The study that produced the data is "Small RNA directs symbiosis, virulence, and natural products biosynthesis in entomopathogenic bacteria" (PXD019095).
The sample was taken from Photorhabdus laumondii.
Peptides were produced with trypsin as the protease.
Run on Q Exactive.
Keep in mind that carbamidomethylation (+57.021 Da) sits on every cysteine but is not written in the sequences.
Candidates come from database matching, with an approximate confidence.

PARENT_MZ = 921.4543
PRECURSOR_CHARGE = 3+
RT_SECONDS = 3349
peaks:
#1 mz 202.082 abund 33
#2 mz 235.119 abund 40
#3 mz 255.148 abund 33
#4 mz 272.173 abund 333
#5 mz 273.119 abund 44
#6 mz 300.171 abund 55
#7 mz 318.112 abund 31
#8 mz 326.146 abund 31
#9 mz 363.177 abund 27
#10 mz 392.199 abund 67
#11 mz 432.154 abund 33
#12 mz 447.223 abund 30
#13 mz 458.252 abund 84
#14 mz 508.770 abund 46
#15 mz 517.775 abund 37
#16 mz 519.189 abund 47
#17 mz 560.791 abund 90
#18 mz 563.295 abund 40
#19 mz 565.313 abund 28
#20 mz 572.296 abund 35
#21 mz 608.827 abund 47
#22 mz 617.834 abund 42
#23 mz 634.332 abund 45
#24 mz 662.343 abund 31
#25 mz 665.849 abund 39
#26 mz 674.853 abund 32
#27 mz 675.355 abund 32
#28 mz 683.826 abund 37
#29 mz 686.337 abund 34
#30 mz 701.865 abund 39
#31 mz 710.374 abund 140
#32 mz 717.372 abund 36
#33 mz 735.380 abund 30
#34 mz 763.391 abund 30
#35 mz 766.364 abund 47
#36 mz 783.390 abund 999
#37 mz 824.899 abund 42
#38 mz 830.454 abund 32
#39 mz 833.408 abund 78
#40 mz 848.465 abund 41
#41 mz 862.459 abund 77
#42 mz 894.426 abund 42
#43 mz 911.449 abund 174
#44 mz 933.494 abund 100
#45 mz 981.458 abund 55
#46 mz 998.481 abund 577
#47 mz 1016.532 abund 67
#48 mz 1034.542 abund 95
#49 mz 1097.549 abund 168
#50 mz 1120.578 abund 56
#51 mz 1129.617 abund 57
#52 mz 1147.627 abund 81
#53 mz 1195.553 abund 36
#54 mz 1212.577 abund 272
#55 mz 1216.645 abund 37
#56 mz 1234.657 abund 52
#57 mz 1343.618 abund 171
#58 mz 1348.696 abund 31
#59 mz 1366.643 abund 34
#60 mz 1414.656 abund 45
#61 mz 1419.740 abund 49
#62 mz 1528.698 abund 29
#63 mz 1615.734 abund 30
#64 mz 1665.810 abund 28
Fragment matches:
202.082	int. SN
235.119	int. PH
255.148	y2-NH3
272.173	y2
273.119	int. SNA
300.171	b2
318.112	int. AMD
326.146	int. PNN
363.177	int. PHQ
392.199	y6++
432.154	int. NAMD
458.252	y3
508.770	b9-H2O++
517.775	b9++
563.295	int. PHQTV
565.313	b10-H2O++
572.296	y4
608.827	b11-H2O++
617.834	b11++
634.332	int. PHQTVA
662.343	b5
665.849	b12-H2O++
674.853	b12++
675.355	b12++ iso1
686.337	y5
701.865	b13-NH3++
710.374	b13++
763.391	b6
766.364	y6-NH3
783.390	y6
824.899	b15-NH3++
833.408	b15++
862.459	b7
894.426	y7-NH3
911.449	y7
933.494	b8
981.458	y8-NH3
998.481	y8
1016.532	b9-H2O
1034.542	b9
1097.549	y9
1129.617	b10-H2O
1147.627	b10
1195.553	y10-NH3
1212.577	y10
1216.645	b11-H2O
1234.657	b11
1343.618	y11
1348.696	b12
1414.656	y12
1419.740	b13
1528.698	y13
1615.734	y14
1665.810	b15
Possible sequences:
1. WLPHQTVATLSNAMDVSQPNNWPR 0.99
Modifications: none
Formula: C122H184N36O36S
Calculated mass: 2761.3395 Da
Error: +0.6 ppm
Share of listed intensity explained: 92%
Cleavages seen: 19 of 23
Protein match: Threonine synthase (thrC, A0A6L9JS78)
Protein positions: 288-311
Protein's organism: Photorhabdus laumondii
Measured neutral mass: 2761.341 Da